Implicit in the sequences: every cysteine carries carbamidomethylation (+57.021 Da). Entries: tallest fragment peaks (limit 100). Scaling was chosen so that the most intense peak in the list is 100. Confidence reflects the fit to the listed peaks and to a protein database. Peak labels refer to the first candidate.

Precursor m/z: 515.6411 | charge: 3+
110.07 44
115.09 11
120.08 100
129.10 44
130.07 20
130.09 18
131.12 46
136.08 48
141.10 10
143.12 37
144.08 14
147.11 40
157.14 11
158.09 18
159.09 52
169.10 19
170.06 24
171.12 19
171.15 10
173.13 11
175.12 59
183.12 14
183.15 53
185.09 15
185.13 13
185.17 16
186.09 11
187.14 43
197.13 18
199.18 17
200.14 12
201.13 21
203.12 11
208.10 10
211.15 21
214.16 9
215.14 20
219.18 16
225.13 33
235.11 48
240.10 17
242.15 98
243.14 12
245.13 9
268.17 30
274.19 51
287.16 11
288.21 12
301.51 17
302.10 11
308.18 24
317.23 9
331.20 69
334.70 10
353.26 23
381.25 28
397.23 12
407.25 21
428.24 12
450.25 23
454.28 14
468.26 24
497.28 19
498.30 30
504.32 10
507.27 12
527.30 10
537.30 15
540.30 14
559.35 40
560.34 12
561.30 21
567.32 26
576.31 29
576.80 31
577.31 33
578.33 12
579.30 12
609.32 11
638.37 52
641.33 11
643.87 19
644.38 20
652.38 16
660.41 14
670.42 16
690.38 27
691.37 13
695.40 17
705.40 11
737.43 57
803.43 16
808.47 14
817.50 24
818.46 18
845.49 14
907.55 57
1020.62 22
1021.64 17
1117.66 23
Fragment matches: 242.15 [b2+] | 331.20 [y3+] | 737.43 [y7+] | 907.55 [b8+] | 159.09 [Imm-W] | 638.37 [b5+] | 110.07 [Imm-H] | 129.10 [y1-H2O+] | 559.35 [y11++] | 147.11 [y1+] | 225.13 [b2-NH3+] | 268.17 [internal PLG] | 381.25 [internal PLGI] | 567.32 [y5+] | 468.26 [y4+] | 450.25 [y4-H2O+] | 1117.66 [y11+] | 1020.62 [y10+] | 644.38 [y12-NH3++ isotope] | 643.87 [y12-NH3++] | 130.09 [y1-NH3+] | 695.40 [b6+] | 652.38 [y12++] | 808.47 [b7+] | 507.27 [b4-H2O+]
Possible sequences:
1. IQWPLGIVAVHPSK (99%)
Modified residues: none | Formula: C74H117N19O17 | Precursor mass error: +9.0 ppm | Cleavages seen: 11 of 13 | Residues the ladder does not order: I1-Q2, P12-S13

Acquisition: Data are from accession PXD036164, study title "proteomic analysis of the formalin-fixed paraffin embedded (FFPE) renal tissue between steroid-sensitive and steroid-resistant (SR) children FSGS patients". Sample origin: Homo sapiens. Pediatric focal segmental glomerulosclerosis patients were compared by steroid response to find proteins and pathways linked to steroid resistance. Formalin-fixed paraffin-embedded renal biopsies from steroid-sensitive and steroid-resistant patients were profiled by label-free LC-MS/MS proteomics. Conditions of this sample: material: kidney biopsy, formalin-fixed paraffin-embedded; clinical group: focal segmental glomerulosclerosis (children). The peptides come from proteins digested with trypsin. Recorded with HCD fragmentation (instrument: Q Exactive HF).